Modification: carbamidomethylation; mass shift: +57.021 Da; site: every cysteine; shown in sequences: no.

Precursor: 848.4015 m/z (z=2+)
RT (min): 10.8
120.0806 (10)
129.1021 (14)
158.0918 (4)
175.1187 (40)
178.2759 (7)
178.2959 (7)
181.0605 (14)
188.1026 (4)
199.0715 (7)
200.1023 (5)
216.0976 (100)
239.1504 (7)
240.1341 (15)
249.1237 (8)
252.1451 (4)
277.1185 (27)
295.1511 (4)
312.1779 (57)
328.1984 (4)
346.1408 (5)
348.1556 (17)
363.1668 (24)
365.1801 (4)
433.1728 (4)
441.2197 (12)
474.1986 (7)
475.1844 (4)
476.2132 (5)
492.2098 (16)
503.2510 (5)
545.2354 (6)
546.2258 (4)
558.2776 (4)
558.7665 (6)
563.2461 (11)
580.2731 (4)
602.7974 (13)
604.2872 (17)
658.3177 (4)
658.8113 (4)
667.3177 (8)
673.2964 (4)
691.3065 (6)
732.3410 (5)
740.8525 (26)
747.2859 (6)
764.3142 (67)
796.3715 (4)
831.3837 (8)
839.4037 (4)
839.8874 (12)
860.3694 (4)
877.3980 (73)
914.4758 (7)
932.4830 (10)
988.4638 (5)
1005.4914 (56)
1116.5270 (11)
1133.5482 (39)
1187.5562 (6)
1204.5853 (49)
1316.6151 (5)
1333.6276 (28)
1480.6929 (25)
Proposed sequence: SQFEAQKICYEHR (almost certain, 99%)
Modified residues: only the fixed ones
Elemental formula: C73H110N22O23S
Monoisotopic mass: 1694.7835 Da
Bond coverage: 11 of 12
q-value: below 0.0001
Source protein: Isocitrate dehydrogenase [NADP] cytoplasmic (Idh1, O88844)
Measured neutral mass: 1694.788 Da
Fragment matches: 175.1187: y1 | 312.1779: y2 | 441.2197: y3 | 604.2872: y4 | 764.3142: y5 | 877.3980: y6 | 1005.4914: y7 | 503.2510: y7^2 | 1133.5482: y8 | 1204.5853: y9 | 602.7974: y9^2 | 1333.6276: y10 | 667.3177: y10^2 | 1480.6929: y11 | 740.8525: y11^2 | 216.0976: b2 | 363.1668: b3 | 492.2098: b4 | 563.2461: b5 | 691.3065: b6 | 932.4830: b8 | 158.0918: y1-NH3 | 295.1511: y2-NH3 | 747.2859: y5-NH3 | 860.3694: y6-NH3 | 988.4638: y7-NH3 | 1116.5270: y8-NH3 | 558.2776: y8-H2O^2 | 558.7665: y8-NH3^2 | 1187.5562: y9-NH3 | 1316.6151: y10-NH3 | 658.3177: y10-H2O^2 | 658.8113: y10-NH3^2 | 732.3410: y11-NH3^2 | 796.3715: y12-NH3^2 | 199.0715: b2-NH3 | 346.1408: b3-NH3 | 474.1986: b4-H2O | 475.1844: b4-NH3 | 545.2354: b5-H2O | 673.2964: b6-H2O | 914.4758: b8-H2O | 188.1026: a2 | 839.8874: precursor-NH3^2 | 200.1023: int(AQ) | 249.1237: int(FE-CO) | 277.1185: int(FE) | 328.1984: int(AQK) | 348.1556: int(FEA) | 476.2132: int(QFEA) | 120.0806: F immonium

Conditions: Sample organism: Mus musculus. Sample details: material: chromatoid body from testis; genotype: Smg6 germ-cell conditional knockout (Ngn3-Cre); extract: DDX4 immunoprecipitation (chromatoid body isolation). Enzyme used for proteolysis: trypsin. Fragment spectra were generated by HCD and measured on LTQ Orbitrap Elite.